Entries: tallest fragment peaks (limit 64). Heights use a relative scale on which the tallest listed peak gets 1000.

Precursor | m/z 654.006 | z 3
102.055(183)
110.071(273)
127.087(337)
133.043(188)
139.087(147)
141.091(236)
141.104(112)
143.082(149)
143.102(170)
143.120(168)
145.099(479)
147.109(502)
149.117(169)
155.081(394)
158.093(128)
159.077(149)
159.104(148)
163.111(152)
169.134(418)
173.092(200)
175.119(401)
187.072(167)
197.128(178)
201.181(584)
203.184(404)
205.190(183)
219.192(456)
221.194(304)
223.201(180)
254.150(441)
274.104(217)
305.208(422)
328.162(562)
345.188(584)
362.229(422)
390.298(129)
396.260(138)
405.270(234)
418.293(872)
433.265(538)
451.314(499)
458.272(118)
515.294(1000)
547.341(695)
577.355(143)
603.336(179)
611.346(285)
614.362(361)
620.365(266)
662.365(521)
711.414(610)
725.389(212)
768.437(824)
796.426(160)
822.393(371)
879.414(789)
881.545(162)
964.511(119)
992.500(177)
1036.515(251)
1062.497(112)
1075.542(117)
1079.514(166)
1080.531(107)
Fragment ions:
451.314: y1 +K[iTRAQ8plex]
611.346: y2 +C[Carbamidomethyl]
725.389: y3 +N
796.426: y4 +A
418.293: b1 +[iTRAQ8plex]-L
547.341: b2 +E
662.365: b3 +N[Deamidated]
822.393: b4 +C[Carbamidomethyl]
879.414: b5 +G
992.500: b6 +L
1075.542: b7-H2O
390.298: a1
102.055: immonium E
133.043: immonium C(cam)
Assignment: [iTRAQ8plex]-LEN[Deamidated]C[Carbamidomethyl]GLTAANC[Carbamidomethyl]K[iTRAQ8plex]
ID confidence: confident, 99%
Modifications: an iTRAQ 8-plex tag on the N-terminus, deamidation on N3, carbamidomethylation on C4, carbamidomethylation on C11 and an iTRAQ 8-plex tag on K12
Molecular formula: C67[13C]14H138N22[15N]2O27S2
Bond coverage: 10 of 11
Observed mass: 1958.996 Da

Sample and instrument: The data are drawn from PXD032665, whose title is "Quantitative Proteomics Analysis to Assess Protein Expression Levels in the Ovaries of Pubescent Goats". Material from Capra hircus was analysed. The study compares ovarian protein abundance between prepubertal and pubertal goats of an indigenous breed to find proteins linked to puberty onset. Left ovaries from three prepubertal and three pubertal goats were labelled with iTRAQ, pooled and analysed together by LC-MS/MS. Conditions of this sample: strain: Anhui white goat; material: ovary; itraq mix: prepubertal and pubertal ovaries. Proteins were cut into peptides with trypsin. Run on Q Exactive HF.